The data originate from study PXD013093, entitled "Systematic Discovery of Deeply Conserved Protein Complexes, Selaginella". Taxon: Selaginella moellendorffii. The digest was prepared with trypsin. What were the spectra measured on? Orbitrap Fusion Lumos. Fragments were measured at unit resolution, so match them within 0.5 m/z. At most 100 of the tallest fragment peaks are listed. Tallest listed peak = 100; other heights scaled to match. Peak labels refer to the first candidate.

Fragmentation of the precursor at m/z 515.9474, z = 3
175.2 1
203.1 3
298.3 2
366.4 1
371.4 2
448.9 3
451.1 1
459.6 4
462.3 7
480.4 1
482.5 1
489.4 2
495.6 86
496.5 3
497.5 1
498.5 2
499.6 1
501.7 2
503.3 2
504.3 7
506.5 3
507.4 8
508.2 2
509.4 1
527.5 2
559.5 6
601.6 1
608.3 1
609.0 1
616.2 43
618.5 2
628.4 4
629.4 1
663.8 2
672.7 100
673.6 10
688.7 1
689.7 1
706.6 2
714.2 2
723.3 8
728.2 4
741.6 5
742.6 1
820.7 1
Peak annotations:
527.5 y(5)
628.4 y(6)
741.6 y(7)
371.4 y(7)²⁺
559.5 y(10)²⁺
616.2 y(11)²⁺
672.7 y(12)²⁺
723.3 y(13)²⁺
706.6 b(6)
629.4 y(6)+i
742.6 y(7)+i
Possible sequences: {"TTLLNYVLTGEHGK": 0.99}
Molecular formula: C69H112N18O22; Calculated mass: 1544.8199 Da; Mass error: +0.3 ppm; Intensity explained: 51%; Backbone bonds with an ion: 8 of 13; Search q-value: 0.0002; Order not shown by the fragments: N5-Y6, G10-K14